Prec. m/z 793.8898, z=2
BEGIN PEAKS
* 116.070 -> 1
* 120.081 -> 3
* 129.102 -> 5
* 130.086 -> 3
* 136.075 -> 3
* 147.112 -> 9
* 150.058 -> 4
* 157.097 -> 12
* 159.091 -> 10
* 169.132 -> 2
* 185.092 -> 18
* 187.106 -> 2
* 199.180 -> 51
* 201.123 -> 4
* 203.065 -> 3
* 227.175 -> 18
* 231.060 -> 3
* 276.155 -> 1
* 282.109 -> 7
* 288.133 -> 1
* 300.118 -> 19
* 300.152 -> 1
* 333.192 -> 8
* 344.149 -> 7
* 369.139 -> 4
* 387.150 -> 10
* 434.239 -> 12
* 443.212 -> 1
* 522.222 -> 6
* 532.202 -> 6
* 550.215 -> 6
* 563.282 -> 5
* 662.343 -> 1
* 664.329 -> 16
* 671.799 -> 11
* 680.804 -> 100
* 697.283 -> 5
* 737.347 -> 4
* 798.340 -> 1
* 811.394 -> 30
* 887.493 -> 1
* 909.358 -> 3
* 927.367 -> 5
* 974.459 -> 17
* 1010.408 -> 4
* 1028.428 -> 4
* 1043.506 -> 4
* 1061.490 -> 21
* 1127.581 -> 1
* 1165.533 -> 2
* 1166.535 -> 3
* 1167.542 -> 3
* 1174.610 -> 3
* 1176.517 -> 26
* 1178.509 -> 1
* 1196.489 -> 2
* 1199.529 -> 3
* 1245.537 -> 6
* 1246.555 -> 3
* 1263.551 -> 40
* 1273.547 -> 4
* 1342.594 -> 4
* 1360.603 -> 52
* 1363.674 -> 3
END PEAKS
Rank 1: ILPSDSYFTETWK
Match probability: 99%
Mods: none
Chemical formula: C75H107N15O23
Precursor error: -0.9 ppm
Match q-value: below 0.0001
From protein: NADP-dependent oxidoreductase domain-containing protein (NEZAVI_LOCUS9871, A0A9P0HEW4)
Protein's organism: Nezara viridula
Precursor neutral mass: 1585.765 Da
Order taken from the database: none
Ion assignments: 147.11 y1, 333.19 y2, 434.24 y3, 563.28 y4, 664.33 y5, 811.39 y6, 974.46 y7, 1061.49 y8, 1176.52 y9, 1263.55 y10, 1360.60 y11, 680.80 y11²⁺, 737.35 y12²⁺, 227.18 b2, 129.10 y1-H2O, 130.09 y1-NH3, 1245.54 y10-H2O, 1342.59 y11-H2O, 671.80 y11-H2O²⁺, 199.18 a2, 157.10 int. PS-CO, 185.09 int. PS, 203.07 int. SD, 282.11 int. PSD-H2O, 288.13 int. TW, 300.12 int. PSD, 387.15 int. PSDS, 550.22 int. PSDSY, 697.28 int. PSDSYF, 120.08 immonium F, 136.08 immonium Y, 159.09 immonium W

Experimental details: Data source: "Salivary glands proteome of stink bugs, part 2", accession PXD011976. Sample source (organism): Nezara viridula. Sample details: material: salivary glands; sex and stage: mature female; extract: soluble protein extract, trypsin digest. Protease used: trypsin. The instrument in this experiment was Q Exactive Plus.